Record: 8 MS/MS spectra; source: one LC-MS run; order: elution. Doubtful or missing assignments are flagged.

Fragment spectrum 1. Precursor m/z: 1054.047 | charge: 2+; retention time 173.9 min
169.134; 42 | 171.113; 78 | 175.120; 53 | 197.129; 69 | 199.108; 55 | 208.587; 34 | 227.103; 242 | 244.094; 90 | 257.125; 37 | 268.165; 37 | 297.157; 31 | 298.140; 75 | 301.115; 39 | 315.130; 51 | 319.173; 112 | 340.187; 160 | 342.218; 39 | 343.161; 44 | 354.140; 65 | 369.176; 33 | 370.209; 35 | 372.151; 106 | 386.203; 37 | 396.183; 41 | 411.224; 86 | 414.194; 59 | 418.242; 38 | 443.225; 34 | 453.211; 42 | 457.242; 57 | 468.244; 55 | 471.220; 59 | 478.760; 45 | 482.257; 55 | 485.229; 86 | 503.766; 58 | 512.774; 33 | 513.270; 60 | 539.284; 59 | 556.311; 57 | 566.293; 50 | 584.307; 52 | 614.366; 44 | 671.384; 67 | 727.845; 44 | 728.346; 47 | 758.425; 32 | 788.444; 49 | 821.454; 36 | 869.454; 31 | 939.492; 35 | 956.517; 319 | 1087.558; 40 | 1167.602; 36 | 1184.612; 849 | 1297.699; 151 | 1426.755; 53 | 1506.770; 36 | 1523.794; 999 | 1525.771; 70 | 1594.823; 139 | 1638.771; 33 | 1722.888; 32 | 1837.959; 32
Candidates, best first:
1. GIVN(deam)GAAPELPMPTSGPVVGSR (fairly high)
Mods: deamidation on N4
Formula: C91H151N25O30S
Cleavages seen: 15 of 21
Organism: Felis catus
Peak labels: [(1523.79, "y15"), (1184.61, "y12"), (956.52, "y10"), (227.10, "PE internal"), (340.19, "PEL internal"), (1297.70, "y13"), (1594.82, "y16"), (319.17, "y3"), (244.09, "N(deam)GA internal"), (411.22, "APEL internal"), (171.11, "b2"), (298.14, "APE internal"), (197.13, "PV internal"), (671.38, "y7"), (513.27, "b6"), (539.28, "PTSGPV internal"), (556.31, "a7"), (199.11, "PT internal"), (175.12, "y1"), (1426.76, "y14"), (584.31, "b7"), (315.13, "N(deam)GAA internal"), (566.29, "b7-H2O"), (614.37, "y6"), (343.16, "VN(deam)GA internal"), (169.13, "PV-CO internal"), (1087.56, "y11"), (418.24, "y4"), (1506.77, "y15-NH3"), (939.49, "y10-NH3"), (369.18, "AAPE internal"), (1722.89, "y18"), (758.43, "y8"), (297.16, "GAAP internal")]

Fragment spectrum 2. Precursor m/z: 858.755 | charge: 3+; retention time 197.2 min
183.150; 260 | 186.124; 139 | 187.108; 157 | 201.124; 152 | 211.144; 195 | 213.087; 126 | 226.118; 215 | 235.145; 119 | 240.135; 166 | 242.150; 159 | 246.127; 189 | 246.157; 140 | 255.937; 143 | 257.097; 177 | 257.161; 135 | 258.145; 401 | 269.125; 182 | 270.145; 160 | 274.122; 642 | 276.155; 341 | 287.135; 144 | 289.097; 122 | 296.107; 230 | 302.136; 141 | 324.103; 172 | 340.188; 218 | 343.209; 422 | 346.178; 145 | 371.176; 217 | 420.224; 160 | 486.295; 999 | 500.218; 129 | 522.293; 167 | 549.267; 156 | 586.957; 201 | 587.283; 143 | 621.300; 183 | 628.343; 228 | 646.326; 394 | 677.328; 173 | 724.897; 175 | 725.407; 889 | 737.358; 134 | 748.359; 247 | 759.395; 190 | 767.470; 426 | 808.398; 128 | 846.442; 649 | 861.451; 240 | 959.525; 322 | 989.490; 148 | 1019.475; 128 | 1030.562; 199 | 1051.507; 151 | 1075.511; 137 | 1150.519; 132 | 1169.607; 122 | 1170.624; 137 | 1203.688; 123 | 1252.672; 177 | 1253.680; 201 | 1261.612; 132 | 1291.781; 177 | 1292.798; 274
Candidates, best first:
1. AGKYEQAIQC(cam)YTEAISLC(cam)PIEK as its M+2 isotope (medium)
2. AGKYEQAIQ(deam)C(cam)YTEAISLC(cam)PIEK as its M+1 isotope (very low)
The 1 Da shift has two readings: isotope or deamidation.
Organism: Felis catus
Peak labels for the first candidate: [(486.30, "y4"), (846.44, "y7"), (258.15, "y2-H2O"), (646.33, "y5"), (276.16, "y2"), (959.53, "y8"), (748.36, "b7"), (861.45, "b8"), (340.19, "PIE internal"), (371.18, "LC(cam)P internal"), (1030.56, "y9"), (677.33, "b6"), (240.14, "b3-NH3"), (420.22, "b4"), (549.27, "b5"), (302.14, "TEA internal"), (257.16, "b3"), (500.22, "C(cam)PIE internal")]

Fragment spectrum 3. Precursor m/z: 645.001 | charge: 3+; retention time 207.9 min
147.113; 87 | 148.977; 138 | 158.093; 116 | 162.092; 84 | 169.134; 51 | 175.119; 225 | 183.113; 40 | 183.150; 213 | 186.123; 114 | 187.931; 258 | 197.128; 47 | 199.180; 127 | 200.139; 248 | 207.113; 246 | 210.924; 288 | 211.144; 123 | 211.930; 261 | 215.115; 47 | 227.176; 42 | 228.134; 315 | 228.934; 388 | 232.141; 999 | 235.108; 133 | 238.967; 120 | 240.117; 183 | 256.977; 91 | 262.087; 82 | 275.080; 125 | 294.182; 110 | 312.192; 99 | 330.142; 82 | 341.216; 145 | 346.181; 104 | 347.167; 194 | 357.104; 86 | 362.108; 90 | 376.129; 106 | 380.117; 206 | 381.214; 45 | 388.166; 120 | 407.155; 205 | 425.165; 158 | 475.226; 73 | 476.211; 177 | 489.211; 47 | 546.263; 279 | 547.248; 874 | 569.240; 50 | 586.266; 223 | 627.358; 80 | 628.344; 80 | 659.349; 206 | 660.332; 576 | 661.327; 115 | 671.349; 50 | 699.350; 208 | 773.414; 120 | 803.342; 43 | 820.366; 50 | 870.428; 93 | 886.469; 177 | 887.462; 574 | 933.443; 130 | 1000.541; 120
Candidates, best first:
1. FSPLTC(cam)NLINLLAEN(deam)GR (high)
Mods: carbamidomethylation on C6 and deamidation on N15
Formula: C84H137N23O27S
Cleavages seen: 11 of 16
Organism: Felis catus
Peak labels: [(232.14, "y2"), (547.25, "y5"), (660.33, "y6"), (887.46, "y8"), (228.13, "NL internal"), (200.14, "NL-CO internal"), (207.11, "a2"), (175.12, "y1"), (586.27, "PLTC(cam)N internal"), (183.15, "PL-CO internal"), (699.35, "PLTC(cam)NL internal"), (347.17, "y3"), (476.21, "y4"), (341.22, "NLI internal"), (235.11, "b2"), (933.44, "b8"), (199.18, "LI-CO internal"), (275.08, "C(cam)N internal"), (211.14, "PL internal"), (388.17, "C(cam)NL internal"), (773.41, "y7"), (1000.54, "y9"), (158.09, "y1-NH3"), (294.18, "PLT-H2O internal"), (376.13, "TC(cam)N internal"), (312.19, "PLT internal"), (870.43, "y8-NH3"), (262.09, "TC(cam) internal"), (330.14, "y3-NH3"), (820.37, "b7"), (489.21, "LTC(cam)N internal"), (215.12, "y2-NH3"), (803.34, "b7-NH3"), (227.18, "LI internal")]

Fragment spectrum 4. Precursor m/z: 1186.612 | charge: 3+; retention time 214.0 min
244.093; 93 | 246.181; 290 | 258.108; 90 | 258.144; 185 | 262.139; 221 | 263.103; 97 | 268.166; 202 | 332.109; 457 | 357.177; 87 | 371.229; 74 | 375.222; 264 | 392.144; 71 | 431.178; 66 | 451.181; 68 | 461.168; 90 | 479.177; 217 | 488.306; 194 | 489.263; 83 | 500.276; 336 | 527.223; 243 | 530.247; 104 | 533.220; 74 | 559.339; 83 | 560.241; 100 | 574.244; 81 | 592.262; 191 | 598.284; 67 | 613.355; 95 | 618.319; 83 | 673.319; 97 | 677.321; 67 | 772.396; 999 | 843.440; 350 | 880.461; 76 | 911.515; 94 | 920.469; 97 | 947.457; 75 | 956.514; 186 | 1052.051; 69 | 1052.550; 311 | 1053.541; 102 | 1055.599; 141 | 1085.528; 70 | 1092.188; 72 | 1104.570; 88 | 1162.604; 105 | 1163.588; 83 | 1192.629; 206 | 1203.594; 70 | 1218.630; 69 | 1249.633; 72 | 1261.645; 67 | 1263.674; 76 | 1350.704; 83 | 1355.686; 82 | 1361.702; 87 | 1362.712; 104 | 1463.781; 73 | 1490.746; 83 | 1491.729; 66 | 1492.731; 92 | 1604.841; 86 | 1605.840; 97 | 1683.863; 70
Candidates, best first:
1. VVSEDFLQDASASTSSLQDLLSAHVLAPWGADVK as its M+1 isotope (fairly high)
Mods: none
Formula: C157H246N40O54
Cleavages seen: 13 of 33
Organism: Felis catus
Peak labels: [(772.40, "y7"), (332.11, "SED internal"), (843.44, "y8"), (246.18, "y2"), (527.22, "PWGAD internal"), (479.18, "SEDF internal"), (1192.63, "y11"), (268.17, "b3-H2O"), (956.51, "y9"), (1055.60, "y10"), (530.25, "b5"), (244.09, "GAD internal"), (1104.57, "y21 2+"), (357.18, "LQD internal"), (1350.70, "y13"), (489.26, "y5"), (1263.67, "y12"), (1463.78, "y14"), (392.14, "EDF internal"), (1218.63, "y24-NH3 2+"), (677.32, "b6")]

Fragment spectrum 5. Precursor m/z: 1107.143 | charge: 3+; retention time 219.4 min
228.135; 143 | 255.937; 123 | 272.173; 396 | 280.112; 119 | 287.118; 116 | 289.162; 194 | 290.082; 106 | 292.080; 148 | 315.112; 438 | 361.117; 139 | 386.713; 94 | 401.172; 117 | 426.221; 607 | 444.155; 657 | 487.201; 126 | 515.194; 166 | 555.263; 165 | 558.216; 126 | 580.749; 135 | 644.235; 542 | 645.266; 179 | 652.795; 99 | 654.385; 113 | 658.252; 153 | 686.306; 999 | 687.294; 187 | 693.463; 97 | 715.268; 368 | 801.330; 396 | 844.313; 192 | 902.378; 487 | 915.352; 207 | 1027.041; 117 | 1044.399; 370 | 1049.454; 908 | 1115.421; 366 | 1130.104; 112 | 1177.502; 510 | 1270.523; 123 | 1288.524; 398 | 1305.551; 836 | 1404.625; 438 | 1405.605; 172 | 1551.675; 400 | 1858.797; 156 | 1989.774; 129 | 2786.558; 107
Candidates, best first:
1. LTPGC(cam)EAEAEAEAMC(cam)FFVQQFTDMEHNR as its M+1 isotope (fairly high)
Mods: carbamidomethylation on C5 and carbamidomethylation on C15
Formula: C140H208N38O48S4
Cleavages seen: 11 of 27
Organism: Felis catus
Peak labels: [(686.31, "y5"), (1049.45, "y8"), (1305.55, "y10"), (444.16, "PGC(cam)E internal"), (426.22, "y3"), (644.24, "PGC(cam)EAE internal"), (1177.50, "y9"), (902.38, "y7"), (1404.63, "y11"), (315.11, "PGC(cam) internal"), (1288.52, "y10-NH3"), (801.33, "y6"), (289.16, "y2"), (515.19, "PGC(cam)EA internal"), (555.26, "y4"), (1858.80, "y14"), (292.08, "MC(cam) internal"), (228.14, "VQ internal"), (361.12, "C(cam)EA internal"), (580.75, "y9-NH3 2+"), (401.17, "y6 2+"), (290.08, "C(cam)E internal")]

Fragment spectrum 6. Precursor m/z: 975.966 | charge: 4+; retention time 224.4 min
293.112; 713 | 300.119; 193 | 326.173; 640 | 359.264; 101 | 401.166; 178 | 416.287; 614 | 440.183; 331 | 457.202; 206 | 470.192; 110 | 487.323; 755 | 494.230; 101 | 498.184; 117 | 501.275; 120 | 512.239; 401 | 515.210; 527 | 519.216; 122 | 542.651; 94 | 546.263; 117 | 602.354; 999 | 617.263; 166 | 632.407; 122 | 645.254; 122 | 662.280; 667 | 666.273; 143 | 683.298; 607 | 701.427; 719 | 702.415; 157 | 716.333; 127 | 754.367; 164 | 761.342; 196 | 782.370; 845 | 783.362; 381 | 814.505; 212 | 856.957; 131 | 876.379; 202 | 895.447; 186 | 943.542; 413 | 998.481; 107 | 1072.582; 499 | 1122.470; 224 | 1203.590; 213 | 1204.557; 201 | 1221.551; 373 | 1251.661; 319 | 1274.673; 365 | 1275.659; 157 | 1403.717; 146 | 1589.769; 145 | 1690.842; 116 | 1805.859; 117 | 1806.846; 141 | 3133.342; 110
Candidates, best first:
1. EYFPLDGEGNVIPSDTNFVDTWEAMEELVDAGLVK as its M+1 isotope (fairly high)
2. EYFPLDGEGNVIPSDTN(deam)FVDTWEAMEELVDAGLVK (very low)
The 1 Da shift has two readings: isotope or deamidation.
Mods: none
Formula: C175H259N39O60S
Cleavages seen: 17 of 34
Organism: Felis catus
Peak labels for the first candidate: [(602.35, "y6"), (487.32, "y5"), (701.43, "y7"), (293.11, "b2"), (662.28, "PSDTNF internal"), (326.17, "PLD internal"), (416.29, "y4"), (515.21, "PSDTN internal"), (1072.58, "y10"), (943.54, "y9"), (512.24, "PLDGE internal"), (1221.55, "b11"), (1274.67, "y12"), (440.18, "b3"), (1122.47, "b10"), (814.51, "y8"), (300.12, "PSD internal"), (401.17, "PSDT internal"), (1403.72, "y13"), (1589.77, "y14"), (519.22, "b4-H2O"), (1805.86, "y16"), (1690.84, "y15"), (359.26, "y3")]

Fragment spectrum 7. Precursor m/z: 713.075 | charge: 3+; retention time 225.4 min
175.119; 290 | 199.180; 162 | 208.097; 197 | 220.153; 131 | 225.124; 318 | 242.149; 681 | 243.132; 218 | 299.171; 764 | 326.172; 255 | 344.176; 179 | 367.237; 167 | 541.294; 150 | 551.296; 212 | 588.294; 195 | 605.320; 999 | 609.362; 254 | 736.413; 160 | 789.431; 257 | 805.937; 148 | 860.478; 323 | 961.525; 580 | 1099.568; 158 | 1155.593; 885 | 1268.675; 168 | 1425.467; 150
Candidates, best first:
1. LQGLLETLLGHTAAIPFWR as its M+1 isotope (high)
Mods: none
Formula: C101H158N26O25
Cleavages seen: 9 of 18
Organism: Felis catus
Peak labels: [(605.32, "y4"), (1155.59, "y10"), (299.17, "b3"), (242.15, "b2"), (961.53, "y8"), (860.48, "y7"), (225.12, "b2-NH3"), (175.12, "y1"), (789.43, "y6"), (243.13, "LE internal"), (588.29, "y4-NH3"), (344.18, "y2-NH3"), (1268.68, "y11")]

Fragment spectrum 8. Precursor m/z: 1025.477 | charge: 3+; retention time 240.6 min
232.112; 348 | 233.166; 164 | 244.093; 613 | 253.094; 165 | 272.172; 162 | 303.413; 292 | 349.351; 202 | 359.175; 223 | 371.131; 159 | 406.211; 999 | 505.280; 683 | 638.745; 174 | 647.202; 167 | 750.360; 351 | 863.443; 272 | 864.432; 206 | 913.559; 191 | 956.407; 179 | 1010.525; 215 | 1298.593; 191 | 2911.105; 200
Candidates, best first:
1. TVQDLMNLMHDLSAYSDQFLNMVC(cam)VK as its M+2 isotope (very low)
2. TVQDLMNLMHDLSAYSDQ(deam)FLNMVC(cam)VK as its M+1 isotope (very low)
3. TVQDLMN(deam)LMHDLSAYSDQFLNMVC(cam)VK as its M+1 isotope (very low)
The 1 Da shift has two readings: isotope or deamidation.
Peak labels for the first candidate: [(406.21, "y3"), (505.28, "y4"), (244.09, "QD internal"), (750.36, "y6"), (863.44, "y7"), (359.18, "LMN internal"), (1010.53, "y8"), (1298.59, "b11"), (253.09, "HD internal")]

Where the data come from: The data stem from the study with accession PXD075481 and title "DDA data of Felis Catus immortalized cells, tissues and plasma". The sample is from Felis catus. Recorded for this sample: material: brain tissue; health: healthy. The digest was prepared with trypsin. Peptides were fragmented with HCD and the spectra were recorded on Q Exactive HF.